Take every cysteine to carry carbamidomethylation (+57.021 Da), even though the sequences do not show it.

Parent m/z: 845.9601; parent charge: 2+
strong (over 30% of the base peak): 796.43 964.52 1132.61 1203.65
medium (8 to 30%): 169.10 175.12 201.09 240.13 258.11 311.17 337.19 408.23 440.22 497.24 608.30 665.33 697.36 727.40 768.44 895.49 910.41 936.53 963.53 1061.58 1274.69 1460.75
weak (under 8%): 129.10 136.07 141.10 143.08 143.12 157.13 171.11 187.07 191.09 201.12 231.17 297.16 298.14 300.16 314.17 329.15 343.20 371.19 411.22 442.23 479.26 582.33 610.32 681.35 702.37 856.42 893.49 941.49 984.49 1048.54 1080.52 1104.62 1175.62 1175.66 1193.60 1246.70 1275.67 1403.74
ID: RLPDGSAVPAPAAAEGLV
Probability correct: 0.99
PTMs: none
Molecular formula: C74H123N21O24
Precursor mass error: +0.4 ppm
Share of listed intensity explained: 79%
Cleavages seen: 10 of 17
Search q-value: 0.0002
Taxon: Streptomyces rimosus
Residues whose order the peaks leave open: R1-A7, L17-V18
Ions assigned: y2 (231.17), y8 (727.40), y10 (895.49), b7 (697.36), b8 (796.43), b9 (893.49), b10 (964.52), b11 (1061.58), b12 (1132.61), b13 (1203.65), b14 (1274.69), b15 (1403.74), b15^2 (702.37), b16 (1460.75), a8 (768.44), a10 (936.53), a12 (1104.62), a13 (1175.66), a14 (1246.70), internal PA-28 (141.10), internal AA (143.08), internal AV-28 (143.12), internal PA (169.10), internal AV (171.11), internal EG (187.07), internal AE (201.09), internal APA (240.13), internal AEG (258.11), internal EGL (300.16), internal APAA (311.17), internal AAEG (329.15), internal PAPA (337.19), internal AEGL (371.19), internal PAPAA (408.23), internal PAAAE (440.22), internal PAPAAA (479.26), internal PAAAEG (497.24)

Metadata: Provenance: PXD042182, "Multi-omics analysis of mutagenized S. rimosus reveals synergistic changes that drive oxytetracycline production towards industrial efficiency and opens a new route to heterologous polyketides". Origin (species): Streptomyces rimosus subsp. rimosus. Glass-bead lysis in ammonium bicarbonate, trifluoroethanol, DTT/iodoacetamide, trypsin digestion, SepPak cleanup; nanoLC C18 67 min gradient on Q Exactive Plus, data-dependent top 10 HCD; MaxQuant label-free quantification. For digestion, trypsin was used. Fragments with a clear isotope pattern were recalculated as singly charged ions.